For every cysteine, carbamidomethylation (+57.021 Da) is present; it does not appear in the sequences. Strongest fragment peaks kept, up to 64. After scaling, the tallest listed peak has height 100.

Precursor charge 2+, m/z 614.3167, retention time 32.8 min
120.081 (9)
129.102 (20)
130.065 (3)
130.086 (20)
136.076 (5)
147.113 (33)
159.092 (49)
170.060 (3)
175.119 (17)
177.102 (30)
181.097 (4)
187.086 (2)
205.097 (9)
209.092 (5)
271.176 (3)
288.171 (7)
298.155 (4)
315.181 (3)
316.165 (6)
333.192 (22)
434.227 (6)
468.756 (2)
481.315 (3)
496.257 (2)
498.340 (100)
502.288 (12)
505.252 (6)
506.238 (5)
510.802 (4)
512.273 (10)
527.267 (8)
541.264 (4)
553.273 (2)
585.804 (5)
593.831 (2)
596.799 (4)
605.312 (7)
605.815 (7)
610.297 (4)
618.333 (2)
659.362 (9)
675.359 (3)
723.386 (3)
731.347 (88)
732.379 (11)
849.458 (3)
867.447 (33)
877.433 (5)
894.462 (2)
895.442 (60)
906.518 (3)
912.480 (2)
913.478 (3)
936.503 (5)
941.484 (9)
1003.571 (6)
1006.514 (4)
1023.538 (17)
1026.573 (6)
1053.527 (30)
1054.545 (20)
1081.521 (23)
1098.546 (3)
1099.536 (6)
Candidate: GFSGRLGGYWK
Match confidence: firm
Other contenders: none
Formula: C58H82N16O14
Explained intensity: 56%
Order not shown by the fragments: G4-R5
Peak annotations:
120.081 (9) <immonium F>
129.102 (20) <y1-18>
130.065 (3) <?>
130.086 (20) <y1-17>
136.076 (5) <immonium Y>
147.113 (33) <y1>
159.092 (49) <immonium W>
170.060 (3) <?>
175.119 (17) <?>
177.102 (30) <a2>
181.097 (4) <?>
187.086 (2) <b2-18>
205.097 (9) <b2>
209.092 (5) <?>
271.176 (3) <?>
288.171 (7) <?>
298.155 (4) <?>
315.181 (3) <y2-18>
316.165 (6) <y2-17>
333.192 (22) <y2>
434.227 (6) <?>
468.756 (2) <y8^2+>
481.315 (3) <?>
496.257 (2) <y3>
498.340 (100) <?>
502.288 (12) <?>
505.252 (6) <b5>
506.238 (5) <?>
510.802 (4) <?>
512.273 (10) <y9^2+>
527.267 (8) <?>
541.264 (4) <b10^2+>
553.273 (2) <y4>
585.804 (5) <y10^2+>
593.831 (2) <?>
596.799 (4) <?>
605.312 (7) <parent-18^2+>
605.815 (7) <parent-18^2+ 13C>
610.297 (4) <y5>
618.333 (2) <b6>
659.362 (9) <?>
675.359 (3) <b7>
723.386 (3) <y6>
731.347 (88) <?>
732.379 (11) <b8>
849.458 (3) <?>
867.447 (33) <a9>
877.433 (5) <b9-18>
894.462 (2) <?>
895.442 (60) <b9>
906.518 (3) <?>
912.480 (2) <?>
913.478 (3) <?>
936.503 (5) <y8>
941.484 (9) <?>
1003.571 (6) <?>
1006.514 (4) <y9-17>
1023.538 (17) <y9>
1026.573 (6) <?>
1053.527 (30) <a10>
1054.545 (20) <?>
1081.521 (23) <b10>
1098.546 (3) <?>
1099.536 (6) <?>

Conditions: The sample: run type: standard. Dissociation method: HCD. Material: synthetic peptides.